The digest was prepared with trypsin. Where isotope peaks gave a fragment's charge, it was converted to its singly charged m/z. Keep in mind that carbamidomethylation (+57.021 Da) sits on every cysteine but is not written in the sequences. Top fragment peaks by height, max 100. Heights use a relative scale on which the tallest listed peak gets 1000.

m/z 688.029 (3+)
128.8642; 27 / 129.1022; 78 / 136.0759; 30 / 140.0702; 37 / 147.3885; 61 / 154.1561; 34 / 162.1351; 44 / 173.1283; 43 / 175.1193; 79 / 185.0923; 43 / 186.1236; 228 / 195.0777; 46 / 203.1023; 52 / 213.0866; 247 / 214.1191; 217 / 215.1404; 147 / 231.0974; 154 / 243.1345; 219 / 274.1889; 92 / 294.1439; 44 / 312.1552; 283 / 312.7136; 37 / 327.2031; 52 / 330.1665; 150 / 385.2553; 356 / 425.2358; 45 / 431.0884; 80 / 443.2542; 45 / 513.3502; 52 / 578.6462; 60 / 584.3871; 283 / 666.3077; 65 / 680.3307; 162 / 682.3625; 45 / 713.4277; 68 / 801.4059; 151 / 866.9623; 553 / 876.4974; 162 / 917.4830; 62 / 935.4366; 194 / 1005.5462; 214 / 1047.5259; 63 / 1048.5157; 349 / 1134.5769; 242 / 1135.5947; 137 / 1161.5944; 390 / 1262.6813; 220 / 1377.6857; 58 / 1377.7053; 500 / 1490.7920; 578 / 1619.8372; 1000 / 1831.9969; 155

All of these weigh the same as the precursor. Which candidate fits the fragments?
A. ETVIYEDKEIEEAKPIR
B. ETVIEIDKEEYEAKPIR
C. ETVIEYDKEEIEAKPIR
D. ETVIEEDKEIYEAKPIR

B

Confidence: high, 99%
Identified fragments: 136.0759 immonium Y, 175.1193 y1, 203.1023 a2, 213.0866 b2-H2O, 215.1404 internal-IE-CO, 231.0974 b2, 243.1345 internal-IE, 312.1552 b3-H2O, 330.1665 b3, 385.2553 y3, 425.2358 b4-H2O, 443.2542 b4, 513.3502 y4, 584.3871 y5, 682.3625 parent-NH3 3+, 713.4277 y6, 801.4059 y13-H2O 2+, 866.9623 y14 2+, 876.4974 y7, 1005.5462 y8, 1134.5769 y9, 1262.6813 y10, 1377.7053 y11, 1490.7920 y12, 1619.8372 y13, 1831.9969 y15